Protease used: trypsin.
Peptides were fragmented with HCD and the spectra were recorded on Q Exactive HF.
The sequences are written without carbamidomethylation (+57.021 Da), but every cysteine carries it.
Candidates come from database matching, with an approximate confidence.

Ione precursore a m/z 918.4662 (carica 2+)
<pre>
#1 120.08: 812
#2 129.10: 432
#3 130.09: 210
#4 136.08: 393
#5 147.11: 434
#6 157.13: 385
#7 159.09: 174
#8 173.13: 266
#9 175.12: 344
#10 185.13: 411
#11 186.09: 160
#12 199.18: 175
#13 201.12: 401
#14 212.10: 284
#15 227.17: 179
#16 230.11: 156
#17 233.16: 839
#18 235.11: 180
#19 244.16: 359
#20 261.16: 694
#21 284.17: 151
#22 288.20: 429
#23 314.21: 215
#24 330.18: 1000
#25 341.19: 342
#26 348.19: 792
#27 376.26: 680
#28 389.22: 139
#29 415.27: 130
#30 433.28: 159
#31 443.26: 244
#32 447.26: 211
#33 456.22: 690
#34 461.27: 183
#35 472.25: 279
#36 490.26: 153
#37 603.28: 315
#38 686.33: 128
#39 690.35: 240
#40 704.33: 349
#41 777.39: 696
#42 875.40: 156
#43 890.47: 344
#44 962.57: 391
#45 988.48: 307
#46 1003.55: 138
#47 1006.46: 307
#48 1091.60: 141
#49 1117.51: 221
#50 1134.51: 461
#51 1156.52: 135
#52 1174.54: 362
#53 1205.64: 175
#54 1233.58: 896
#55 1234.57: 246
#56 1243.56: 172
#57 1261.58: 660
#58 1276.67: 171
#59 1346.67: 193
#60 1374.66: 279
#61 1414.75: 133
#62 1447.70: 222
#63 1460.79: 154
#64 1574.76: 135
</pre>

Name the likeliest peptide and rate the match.
LFQTIVQMTQNEDLR [high, 99%]

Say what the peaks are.
m/z 175.12: y1
m/z 288.20: y2
m/z 1006.46: y8
m/z 1134.51: y9
m/z 1233.58: y10
m/z 1346.67: y11
m/z 1447.70: y12
m/z 261.16: b2
m/z 389.22: b3
m/z 490.26: b4
m/z 472.25: b4-H2O
m/z 233.16: a2
m/z 314.21: int. TIV
m/z 120.08: imm. F

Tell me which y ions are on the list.
y1, y2, y8, y9, y10, y11 and y12.

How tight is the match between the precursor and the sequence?
Compared with the calculated m/z (918.4696), the error amounts to -3.7 ppm.